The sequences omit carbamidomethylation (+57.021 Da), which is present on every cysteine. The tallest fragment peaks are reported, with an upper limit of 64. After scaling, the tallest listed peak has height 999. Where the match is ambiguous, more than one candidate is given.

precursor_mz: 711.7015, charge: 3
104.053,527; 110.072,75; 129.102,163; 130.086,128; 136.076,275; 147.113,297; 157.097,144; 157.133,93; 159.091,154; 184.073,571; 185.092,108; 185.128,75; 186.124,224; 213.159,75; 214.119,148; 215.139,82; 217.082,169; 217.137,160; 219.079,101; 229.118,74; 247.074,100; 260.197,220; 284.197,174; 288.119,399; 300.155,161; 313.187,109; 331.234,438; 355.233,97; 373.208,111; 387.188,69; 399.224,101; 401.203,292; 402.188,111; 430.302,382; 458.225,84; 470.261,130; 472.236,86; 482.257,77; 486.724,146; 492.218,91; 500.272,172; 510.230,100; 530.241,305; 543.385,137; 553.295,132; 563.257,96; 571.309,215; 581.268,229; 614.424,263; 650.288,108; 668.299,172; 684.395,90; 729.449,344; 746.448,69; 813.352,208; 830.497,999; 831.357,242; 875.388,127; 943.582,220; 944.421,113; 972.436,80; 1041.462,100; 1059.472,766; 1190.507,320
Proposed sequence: SPSTHASYLDMITDAIVALK
P(correct): 0.99
Modifications: none
Formula: C94H153N23O31S
Calculated monoisotopic mass: 2132.0824 Da
Source protein: Histone H1 (hH1, Q8J0U2)
Protein positions: 33-52
Species: Neurospora crassa
Order not shown by the fragments: S1-P2, S3-H5, L9-D10
Peak annotations: M immonium = 104.053 | H immonium = 110.072 | y1-H2O+ = 129.102 | y1-NH3+ = 130.086 | Y immonium = 136.076 | y1+ = 147.113 | a2+ = 157.097 | AI-CO internal = 157.133 | b2+ = 185.092 | AI internal = 185.128 | IV internal = 213.159 | IT internal = 215.139 | TD internal = 217.082 | DM-CO internal = 219.079 | LD internal = 229.118 | DM internal = 247.074 | y2+ = 260.197 | AIV internal = 284.197 | TDA internal = 288.119 | DAI internal = 300.155 | y3+ = 331.234 | AIVA internal = 355.233 | DAIV internal = 399.224 | ITDA internal = 401.203 | y4+ = 430.302 | b5-H2O+ = 492.218 | b5+ = 510.230 | b10++ = 530.241 | y5+ = 543.385 | b6-H2O+ = 563.257 | b6+ = 581.268 | y6+ = 614.424 | b7-H2O+ = 650.288 | b7+ = 668.299 | y7+ = 729.449 | b8-H2O+ = 813.352 | y8+ = 830.497 | b8+ = 831.357 | y9+ = 943.582 | b10-H2O+ = 1041.462 | b10+ = 1059.472 | b11+ = 1190.507

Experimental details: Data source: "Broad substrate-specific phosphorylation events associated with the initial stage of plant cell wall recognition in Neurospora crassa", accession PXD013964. Source organism: Neurospora crassa. Recorded for this sample: strain: FGSC 2489; genotype: wild type; medium: Vogel's salts, pre-grown on 2% sucrose; treatment: glucomannodextrins; dose: 2 mM; time: 2 minute. The protein sample was treated with trypsin for digestion. Source instrument: Q Exactive.